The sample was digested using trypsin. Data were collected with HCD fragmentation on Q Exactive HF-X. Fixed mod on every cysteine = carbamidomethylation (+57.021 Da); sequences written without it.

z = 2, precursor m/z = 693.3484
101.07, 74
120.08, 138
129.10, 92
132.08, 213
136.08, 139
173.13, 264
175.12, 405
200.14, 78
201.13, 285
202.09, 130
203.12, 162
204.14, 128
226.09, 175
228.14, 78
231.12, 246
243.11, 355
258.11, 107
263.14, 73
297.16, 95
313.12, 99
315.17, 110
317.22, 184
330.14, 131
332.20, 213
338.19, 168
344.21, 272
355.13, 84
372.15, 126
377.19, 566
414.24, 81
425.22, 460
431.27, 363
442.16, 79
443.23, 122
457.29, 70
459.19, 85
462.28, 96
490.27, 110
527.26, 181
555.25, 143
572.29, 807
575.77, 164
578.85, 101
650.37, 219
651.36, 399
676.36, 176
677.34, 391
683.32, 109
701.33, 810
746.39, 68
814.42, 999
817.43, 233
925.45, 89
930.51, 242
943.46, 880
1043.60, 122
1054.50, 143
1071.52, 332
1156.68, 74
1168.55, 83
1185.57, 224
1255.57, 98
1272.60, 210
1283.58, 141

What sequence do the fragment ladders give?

The uncharged mass of the precursor at m/z 693.3484 (2+) is 1384.682 Da.

y series read C-terminus first; origin at water plus a proton (19.018):
y1 175.12: +156.10 = R
y2 338.19: +163.07 = Y
y3 425.22: +87.03 = S
y4 572.29: +147.07 = F
y5 701.33: +129.04 = E
y6 814.42: +113.09 = L/I
y7 943.46: +129.04 = E
y8 1071.52: +128.06 = Q
y9 1185.57: +114.05 = N
y10 1272.60: +87.03 = S
MH+ minus the last y ion: 113.09 = L/I

b ladder from the N-terminus, baseline proton = 1.007:
b2 201.13: +200.12 = a mass that would fit L/I + S, or T + V
b3 315.17: +114.04 = N
b4 443.23: +128.06 = Q

The matching sequence is LSNQELEFSYR, which has a calculated mass of 1384.662 Da. The masses do not tell L from I, so that choice is not read from the ladders.

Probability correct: 99%
Ions assigned: 101.07 (Q immonium), 120.08 (F immonium), 136.08 (Y immonium), 173.13 (a2), 175.12 (y1), 201.13 (b2), 202.09 (internal-SN), 243.11 (internal-NQ), 258.11 (internal-QE), 297.16 (b3-H2O), 315.17 (b3), 330.14 (internal-SNQ), 338.19 (y2), 425.22 (y3), 443.23 (b4), 527.26 (y8-H2O 2+), 555.25 (b5-NH3), 572.29 (y4), 683.32 (y5-H2O), 701.33 (y5), 814.42 (y6), 925.45 (y7-H2O), 943.46 (y7), 1054.50 (y8-NH3), 1071.52 (y8), 1168.55 (y9-NH3), 1185.57 (y9), 1255.57 (y10-NH3), 1272.60 (y10)
Another precursor seems to contribute: MVLILAQDEAKR (2+, m/z 693.90): 231.12 (b2), 344.21 (b3), 457.29 (b4), 746.39 (y6), 817.43 (y7), 930.51 (y8), 1043.60 (y9), 1156.68 (y10)